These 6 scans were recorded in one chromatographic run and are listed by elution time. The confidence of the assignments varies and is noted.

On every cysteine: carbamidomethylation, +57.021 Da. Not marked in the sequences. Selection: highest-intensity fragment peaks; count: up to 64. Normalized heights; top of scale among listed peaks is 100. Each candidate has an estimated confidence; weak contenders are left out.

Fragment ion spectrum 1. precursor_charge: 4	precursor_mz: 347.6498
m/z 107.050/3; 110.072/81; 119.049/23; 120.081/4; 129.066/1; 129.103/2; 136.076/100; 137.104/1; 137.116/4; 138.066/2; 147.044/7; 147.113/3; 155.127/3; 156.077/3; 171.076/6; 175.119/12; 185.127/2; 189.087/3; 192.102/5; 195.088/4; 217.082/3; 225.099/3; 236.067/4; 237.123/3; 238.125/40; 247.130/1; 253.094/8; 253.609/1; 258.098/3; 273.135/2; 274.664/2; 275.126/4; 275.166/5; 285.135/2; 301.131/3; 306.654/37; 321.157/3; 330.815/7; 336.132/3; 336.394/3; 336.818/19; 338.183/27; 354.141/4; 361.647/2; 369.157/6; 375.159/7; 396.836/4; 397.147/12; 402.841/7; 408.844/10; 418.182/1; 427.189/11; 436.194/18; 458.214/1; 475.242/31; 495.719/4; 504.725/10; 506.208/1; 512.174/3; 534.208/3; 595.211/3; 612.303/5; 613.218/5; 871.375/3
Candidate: YTDHGSDHHYR - 99%
Modifications: none
Matched intensity: 79%
Protein's organism: Homo sapiens
Fragment ions:
| m/z | ion |
|---|---|
| 175.119 | y1 |
| 338.183 | y2 |
| 475.242 | y3 |
| 238.125 | y3 2+ |
| 612.303 | y4 |
| 306.654 | y4 2+ |
| 871.375 | y7 |
| 436.194 | y7 2+ |
| 504.725 | y8 2+ |
| 336.818 | y8 3+ |
| 375.159 | y9 3+ |
| 408.844 | y10 3+ |
| 321.157 | y2-NH3 |
| 458.214 | y3-NH3 |
| 427.189 | y7-H2O 2+ |
| 495.719 | y8-H2O 2+ |
| 237.123 | a2 |
| 189.087 | int TD-CO |
| 195.088 | int HG |
| 217.082 | int TD |
| 225.099 | int DH-CO |
| 247.130 | int HH-CO |
| 253.094 | int DH |
| 273.135 | int HY-CO |
| 275.126 | int HH |
| 301.131 | int HY |
| 336.132 | int TDH-H2O |
| 354.141 | int TDH |
| 397.147 | int DHGS |
| 110.072 | imm. H |
| 136.076 | imm. Y |

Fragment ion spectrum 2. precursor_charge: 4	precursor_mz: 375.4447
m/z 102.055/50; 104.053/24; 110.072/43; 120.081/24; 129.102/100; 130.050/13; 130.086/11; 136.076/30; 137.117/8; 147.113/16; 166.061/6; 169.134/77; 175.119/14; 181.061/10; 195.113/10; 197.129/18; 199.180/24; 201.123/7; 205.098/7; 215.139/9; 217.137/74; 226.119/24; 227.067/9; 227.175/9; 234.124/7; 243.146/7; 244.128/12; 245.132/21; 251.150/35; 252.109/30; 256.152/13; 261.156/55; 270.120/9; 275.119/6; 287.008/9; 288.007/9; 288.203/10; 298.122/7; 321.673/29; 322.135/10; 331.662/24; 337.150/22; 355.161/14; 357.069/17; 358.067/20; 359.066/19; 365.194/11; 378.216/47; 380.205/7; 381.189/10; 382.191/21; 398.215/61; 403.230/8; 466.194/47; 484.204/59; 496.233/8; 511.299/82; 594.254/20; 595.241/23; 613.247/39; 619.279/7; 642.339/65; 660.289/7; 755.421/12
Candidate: EDKEEILMLHNK - 99%
Modifications: none
Matched intensity: 65%
Protein's organism: Homo sapiens
Fragment ions:
| m/z | ion |
|---|---|
| 147.113 | y1 |
| 261.156 | y2 |
| 398.215 | y3 |
| 511.299 | y4 |
| 256.152 | y4 2+ |
| 642.339 | y5 |
| 321.673 | y5 2+ |
| 755.421 | y6 |
| 378.216 | y6 2+ |
| 129.102 | y1-H2O |
| 130.086 | y1-NH3 |
| 243.146 | y2-H2O |
| 244.128 | y2-NH3 |
| 380.205 | y3-H2O |
| 381.189 | y3-NH3 |
| 227.067 | b2-H2O |
| 355.161 | b3-H2O |
| 484.204 | b4-H2O |
| 613.247 | b5-H2O |
| 102.055 | a1 |
| 199.180 | int IL-CO |
| 217.137 | int LM-CO |
| 227.175 | int IL |
| 245.132 | int LM |
| 251.150 | int LH |
| 252.109 | int HN |
| 365.194 | int LHN |
| 382.191 | int MLH |
| 496.233 | int MLHN |
| 104.053 | imm. M |
| 110.072 | imm. H |

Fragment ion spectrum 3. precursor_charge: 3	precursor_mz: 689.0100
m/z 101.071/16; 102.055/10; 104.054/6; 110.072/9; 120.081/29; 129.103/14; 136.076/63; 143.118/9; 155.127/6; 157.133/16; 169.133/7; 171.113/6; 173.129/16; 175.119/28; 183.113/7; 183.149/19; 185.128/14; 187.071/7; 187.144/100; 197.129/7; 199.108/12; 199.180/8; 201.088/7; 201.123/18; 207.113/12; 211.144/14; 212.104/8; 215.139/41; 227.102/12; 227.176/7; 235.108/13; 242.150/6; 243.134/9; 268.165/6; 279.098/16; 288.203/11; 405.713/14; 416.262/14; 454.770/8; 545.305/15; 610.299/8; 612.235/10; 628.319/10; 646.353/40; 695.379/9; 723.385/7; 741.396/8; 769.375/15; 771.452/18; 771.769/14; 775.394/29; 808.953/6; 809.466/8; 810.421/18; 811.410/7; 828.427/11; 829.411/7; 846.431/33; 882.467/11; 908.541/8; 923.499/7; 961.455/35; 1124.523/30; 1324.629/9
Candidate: TLAGGPMISIYDAETEQLR - 90%
Modifications: none
Matched intensity: 69%
Protein's organism: Homo sapiens
Fragment ions:
| m/z | ion |
|---|---|
| 175.119 | y1 |
| 288.203 | y2 |
| 416.262 | y3 |
| 545.305 | y4 |
| 646.353 | y5 |
| 775.394 | y6 |
| 846.431 | y7 |
| 961.455 | y8 |
| 1124.523 | y9 |
| 1324.629 | y11 |
| 215.139 | b2 |
| 628.319 | b7 |
| 741.396 | b8 |
| 828.427 | b9 |
| 829.411 | y7-NH3 |
| 197.129 | b2-H2O |
| 268.165 | b3-H2O |
| 610.299 | b7-H2O |
| 723.385 | b8-H2O |
| 810.421 | b9-H2O |
| 923.499 | b10-H2O |
| 187.144 | a2 |
| 157.133 | int LA-CO |
| 173.129 | int IS-CO |
| 183.113 | int IS-H2O |
| 185.128 | int LA |
| 187.071 | int DA |
| 201.088 | int AE |
| 201.123 | int IS |
| 212.104 | int GGP |
| 242.150 | int QL |
| 279.098 | int YD |
| 101.071 | imm. Q |
| 102.055 | imm. E |
| 104.054 | imm. M |
| 136.076 | imm. Y |

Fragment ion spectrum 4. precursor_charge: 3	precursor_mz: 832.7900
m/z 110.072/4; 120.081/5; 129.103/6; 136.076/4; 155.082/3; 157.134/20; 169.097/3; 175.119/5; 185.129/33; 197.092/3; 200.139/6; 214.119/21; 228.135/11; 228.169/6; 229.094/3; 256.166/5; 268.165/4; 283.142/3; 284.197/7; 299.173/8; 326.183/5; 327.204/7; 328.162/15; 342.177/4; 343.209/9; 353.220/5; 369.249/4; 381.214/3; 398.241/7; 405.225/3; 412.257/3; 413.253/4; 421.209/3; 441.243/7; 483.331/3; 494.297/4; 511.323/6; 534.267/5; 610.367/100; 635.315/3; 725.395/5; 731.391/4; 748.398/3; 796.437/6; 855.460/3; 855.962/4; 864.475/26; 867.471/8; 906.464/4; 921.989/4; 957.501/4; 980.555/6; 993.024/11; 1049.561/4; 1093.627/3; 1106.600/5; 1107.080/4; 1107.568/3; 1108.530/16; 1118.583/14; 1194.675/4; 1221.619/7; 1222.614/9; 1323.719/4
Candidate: ALVNLAADPGLHETLLAADPGLPAR as its M+1 isotope - 90%
Modifications: none
Matched intensity: 74%
Protein's organism: Homo sapiens
Fragment ions:
| m/z | ion |
|---|---|
| 175.119 | y1 |
| 343.209 | y3 |
| 610.367 | y6 |
| 725.395 | y7 |
| 796.437 | y8 |
| 867.471 | y9 |
| 980.555 | y10 |
| 1093.627 | y11 |
| 1194.675 | y12 |
| 1323.719 | y13 |
| 864.475 | y17 2+ |
| 921.989 | y18 2+ |
| 957.501 | y19 2+ |
| 993.024 | y20 2+ |
| 1049.561 | y21 2+ |
| 1106.600 | y22 2+ |
| 185.129 | b2 |
| 284.197 | b3 |
| 398.241 | b4 |
| 511.323 | b5 |
| 326.183 | y3-NH3 |
| 855.460 | y17-H2O 2+ |
| 855.962 | y17-NH3 2+ |
| 381.214 | b4-NH3 |
| 494.297 | b5-NH3 |
| 157.134 | a2 |
| 483.331 | a5 |
| 155.082 | int PG |
| 169.097 | int PA |
| 200.139 | int NL-CO |
| 214.119 | int VN |
| 228.135 | int NL |
| 256.166 | int LAA |
| 268.165 | int PGL |
| 299.173 | int NLA |
| 327.204 | int LVN |
| 369.249 | int LLAA |
| 405.225 | int PGLH |
| 534.267 | int PGLHE |
| 635.315 | int PGLHET |
| 110.072 | imm. H |

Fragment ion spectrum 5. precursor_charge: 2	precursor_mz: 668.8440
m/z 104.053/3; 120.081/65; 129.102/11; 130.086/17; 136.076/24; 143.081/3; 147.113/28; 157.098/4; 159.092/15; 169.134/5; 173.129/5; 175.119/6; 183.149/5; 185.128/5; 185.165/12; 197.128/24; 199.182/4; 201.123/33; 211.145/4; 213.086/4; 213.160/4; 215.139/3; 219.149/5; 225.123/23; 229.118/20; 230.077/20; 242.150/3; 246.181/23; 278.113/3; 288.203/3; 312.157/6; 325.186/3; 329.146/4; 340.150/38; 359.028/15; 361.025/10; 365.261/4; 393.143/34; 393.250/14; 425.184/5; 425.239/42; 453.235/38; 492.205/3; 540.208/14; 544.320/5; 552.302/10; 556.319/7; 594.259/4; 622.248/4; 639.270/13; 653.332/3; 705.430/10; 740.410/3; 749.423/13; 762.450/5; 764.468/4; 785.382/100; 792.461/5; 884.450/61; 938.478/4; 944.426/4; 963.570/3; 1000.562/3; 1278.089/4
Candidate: (-17.03)-QIDLVDNYFVK - 99%
Modifications: cyclisation to pyroglutamate on the N-terminus
Matched intensity: 78%
Protein's organism: Homo sapiens
Fragment ions:
| m/z | ion |
|---|---|
| 147.113 | y1 |
| 246.181 | y2 |
| 393.250 | y3 |
| 785.382 | y6 |
| 884.450 | y7 |
| 225.123 | b2 |
| 340.150 | b3 |
| 453.235 | b4 |
| 552.302 | b5 |
| 944.426 | b8 |
| 129.102 | y1-H2O |
| 130.086 | y1-NH3 |
| 653.332 | y5-NH3 |
| 197.128 | a2 |
| 312.157 | a3 |
| 425.239 | a4 |
| 185.165 | int LV-CO |
| 201.123 | int ID-CO |
| 213.160 | int LV |
| 229.118 | int ID |
| 230.077 | int DN |
| 278.113 | int NY |
| 329.146 | int VDN |
| 393.143 | int DNY |
| 425.184 | int NYF |
| 492.205 | int VDNY |
| 540.208 | int DNYF |
| 120.081 | imm. F |
| 136.076 | imm. Y |

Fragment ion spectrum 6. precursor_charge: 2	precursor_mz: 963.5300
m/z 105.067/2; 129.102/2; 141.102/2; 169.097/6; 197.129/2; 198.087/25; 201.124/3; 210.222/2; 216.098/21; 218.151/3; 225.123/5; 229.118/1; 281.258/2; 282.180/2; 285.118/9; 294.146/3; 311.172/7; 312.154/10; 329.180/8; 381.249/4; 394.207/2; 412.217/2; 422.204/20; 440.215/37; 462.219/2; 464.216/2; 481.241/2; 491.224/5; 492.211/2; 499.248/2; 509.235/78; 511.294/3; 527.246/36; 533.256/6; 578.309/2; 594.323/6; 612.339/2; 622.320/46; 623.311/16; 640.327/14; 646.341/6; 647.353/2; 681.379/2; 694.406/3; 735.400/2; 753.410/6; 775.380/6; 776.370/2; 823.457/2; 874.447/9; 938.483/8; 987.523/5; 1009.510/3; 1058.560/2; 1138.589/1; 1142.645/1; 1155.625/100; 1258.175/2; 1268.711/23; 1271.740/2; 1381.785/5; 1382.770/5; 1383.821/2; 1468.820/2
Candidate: QLSQSLLPAIVELAEDAK as its M+1 isotope - 75%; or QLSQ(+0.98)SLLPAIVELAEDAK - 15%
The 1 Da shift has two readings: isotope or deamidation.
Fragment ions (top candidate):
| m/z | ion |
|---|---|
| 218.151 | y2 |
| 462.219 | y4 |
| 533.256 | y5 |
| 646.341 | y6 |
| 775.380 | y7 |
| 874.447 | y8 |
| 987.523 | y9 |
| 1058.560 | y10 |
| 1155.625 | y11 |
| 578.309 | y11 2+ |
| 1268.711 | y12 |
| 1381.785 | y13 |
| 1468.820 | y14 |
| 329.180 | b3 |
| 129.102 | y1-H2O |
| 201.124 | y2-NH3 |
| 1138.589 | y11-NH3 |
| 225.123 | b2-NH3 |
| 311.172 | b3-H2O |
| 312.154 | b3-NH3 |
| 440.215 | b4-NH3 |
| 527.246 | b5-NH3 |
| 640.327 | b6-NH3 |
| 753.410 | b7-NH3 |
| 141.102 | int PA-CO |
| 169.097 | int PA |
| 198.087 | int SQ-H2O |
| 216.098 | int SQ |
| 229.118 | int VE |
| 282.180 | int LPA |
| 381.249 | int PAIV |

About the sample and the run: The origin of the sample is Homo sapiens. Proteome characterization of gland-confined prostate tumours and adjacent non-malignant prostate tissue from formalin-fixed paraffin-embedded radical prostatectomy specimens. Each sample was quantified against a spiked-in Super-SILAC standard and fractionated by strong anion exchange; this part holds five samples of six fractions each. Experimental condition: material: prostate tissue, formalin-fixed paraffin-embedded; method: Super-SILAC spike-in standard, SAX fractionation, Q Exactive; extract: whole cell protein extract, FASP digest. Cleaved with trypsin. Tandem mass spectra were obtained by HCD.